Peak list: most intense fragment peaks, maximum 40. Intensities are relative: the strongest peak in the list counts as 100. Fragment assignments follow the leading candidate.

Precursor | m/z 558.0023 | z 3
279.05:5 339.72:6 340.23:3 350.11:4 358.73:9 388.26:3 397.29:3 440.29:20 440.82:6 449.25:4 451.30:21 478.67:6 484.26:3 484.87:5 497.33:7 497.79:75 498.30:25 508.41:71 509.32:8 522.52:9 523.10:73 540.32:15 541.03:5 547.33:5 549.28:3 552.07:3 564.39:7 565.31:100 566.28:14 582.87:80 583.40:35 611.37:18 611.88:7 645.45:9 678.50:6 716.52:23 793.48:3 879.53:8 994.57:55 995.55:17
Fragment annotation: y1 (451.30), y2 (508.41), y3 (565.31), y4 (678.50), y4++ (339.72), y5 (793.48), y5++ (397.29), b4 (645.45), b5 (716.52), b5++ (358.73), b6 (879.53), b6++ (440.29), b7 (994.57), b7++ (497.79), b9++ (582.87), b10++ (611.37), y3-H2O (547.33), y5-H2O++ (388.26), precursor-H2O+++ (552.07), y2 isotope (509.32), y3 isotope (566.28), b7 isotope (995.55)
Interpretation: [TMTpro]-GIGLAYDIGGK[TMTpro]
Estimated probability: 99%
PTMs: a TMTpro tag on the N-terminus and a TMTpro tag on K11
Chemical formula: C64[13C]14H128N14[15N]4O21
Calculated mass: 1670.9853 Da
Precursor mass error: -0.1 ppm
Explained intensity: 72%
Backbone bonds with an ion: 7 of 10
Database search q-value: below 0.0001
Source protein: Nucleoside ABC transporter, periplasmic nucleoside-binding protein (KY5_5017, A0A291QF21)
Position in protein: 51-61
Precursor neutral mass: 1670.985 Da
Residues whose order the peaks leave open: G1-L4

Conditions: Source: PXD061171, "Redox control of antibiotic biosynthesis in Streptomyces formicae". The sample was obtained from Streptomyces formicae. The sample: material: whole-cell biomass; medium: SFM agar; time: 5 days growth. The digest was prepared with trypsin. Instrument and fragmentation method: Orbitrap Eclipse, CID. The fragment scans are low resolution (about ±0.5 m/z).